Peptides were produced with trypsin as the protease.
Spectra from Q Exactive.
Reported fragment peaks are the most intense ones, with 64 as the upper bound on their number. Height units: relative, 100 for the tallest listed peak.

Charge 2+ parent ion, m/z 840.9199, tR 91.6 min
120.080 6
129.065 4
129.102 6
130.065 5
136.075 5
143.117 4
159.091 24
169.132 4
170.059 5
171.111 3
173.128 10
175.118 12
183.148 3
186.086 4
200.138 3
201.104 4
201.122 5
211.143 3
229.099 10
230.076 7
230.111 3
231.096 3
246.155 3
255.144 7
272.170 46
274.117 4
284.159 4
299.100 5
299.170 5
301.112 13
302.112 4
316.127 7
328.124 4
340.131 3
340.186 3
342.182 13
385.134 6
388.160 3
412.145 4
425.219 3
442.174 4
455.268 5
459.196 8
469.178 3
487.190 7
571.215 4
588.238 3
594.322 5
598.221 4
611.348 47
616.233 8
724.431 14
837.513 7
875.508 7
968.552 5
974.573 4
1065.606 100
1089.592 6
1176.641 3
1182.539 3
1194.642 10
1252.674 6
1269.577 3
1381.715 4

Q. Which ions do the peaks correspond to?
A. 175.118 [y1 +R] | 272.170 [y2 +P] | 611.348 [y5 +PIE] | 724.431 [y6 +L] | 837.513 [y7 +L] | 968.552 [y8 +M] | 1065.606 [y9 +P] | 1194.642 [y10 +E] | 129.065 [b2 +AG] | 186.086 [b3 +G] | 301.112 [b4 +D] | 487.190 [b5 +W] | 616.233 [b6 +E] | 255.144 [y2-NH3] | 594.322 [y5-NH3] | 1176.641 [y10-H2O] | 469.178 [b5-H2O] | 598.221 [b6-H2O] | 459.196 [a5] | 588.238 [a6] | 183.148 [int. LP-CO] | 201.104 [int. PM-CO] | 211.143 [int. LP] | 229.099 [int. PM] | 230.076 [int. GGD] | 274.117 [int. DW-CO] | 302.112 [int. DW] | 316.127 [int. WE] | 340.186 [int. PIE] | 342.182 [int. PML] | 455.268 [int. PMLL] | 159.091 [imm W]

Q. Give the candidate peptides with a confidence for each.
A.
  AGGDWEPMLLPIEPR | near certain

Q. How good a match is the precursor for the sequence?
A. A theoretical m/z of 840.9243 puts the error at -5.3 ppm.

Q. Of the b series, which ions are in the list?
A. b2, b3, b4, b5 and b6.

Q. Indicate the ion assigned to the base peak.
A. m/z 1065.606: y9, the last 9 residues (PMLLPIEPR), charge 1+.